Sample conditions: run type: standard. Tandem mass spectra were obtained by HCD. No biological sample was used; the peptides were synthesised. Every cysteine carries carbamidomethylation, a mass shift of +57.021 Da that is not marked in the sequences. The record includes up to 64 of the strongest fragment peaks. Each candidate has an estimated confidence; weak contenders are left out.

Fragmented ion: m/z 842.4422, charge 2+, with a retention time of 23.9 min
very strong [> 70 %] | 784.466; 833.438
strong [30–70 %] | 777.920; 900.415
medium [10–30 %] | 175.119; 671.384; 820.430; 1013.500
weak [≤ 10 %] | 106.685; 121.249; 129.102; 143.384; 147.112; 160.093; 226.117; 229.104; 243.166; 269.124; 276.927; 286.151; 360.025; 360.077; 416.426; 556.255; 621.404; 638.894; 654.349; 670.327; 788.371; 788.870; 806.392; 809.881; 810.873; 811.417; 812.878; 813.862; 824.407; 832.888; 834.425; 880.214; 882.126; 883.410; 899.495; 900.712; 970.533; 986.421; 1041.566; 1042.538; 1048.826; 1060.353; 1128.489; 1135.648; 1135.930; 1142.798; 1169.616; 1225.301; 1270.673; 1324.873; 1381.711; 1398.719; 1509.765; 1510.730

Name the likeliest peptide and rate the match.
ERQTGAAADIPQTAVR
Confidence in the match: 99%

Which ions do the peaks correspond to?
p-H2O²⁺ at 833.438 | y7 at 784.466 | b9 at 900.415 | y15²⁺ at 777.920 | b10 at 1013.500 | y6 at 671.384 | y1 at 175.119 | b15 at 1509.765 | y14 at 1398.719 | b2 at 286.151 | y13 at 1270.673 | y12 at 1169.616 | y9 at 970.533 | b2-NH3 at 269.124 | y10 at 1041.566 | y8 at 899.495 | b13²⁺ at 670.327 | int PQ at 226.117 | y14-NH3 at 1381.711

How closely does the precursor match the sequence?
The m/z calculates to 842.4423, so the error is -0.1 ppm.

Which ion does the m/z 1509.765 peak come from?
The peak at m/z 1509.765 comes from b15, that is, the first 15 residues (ERQTGAAADIPQTAV), charge 1+.

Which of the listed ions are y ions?
y1, y6, y7, y8, y9, y10, y12, y13, y14 and y15.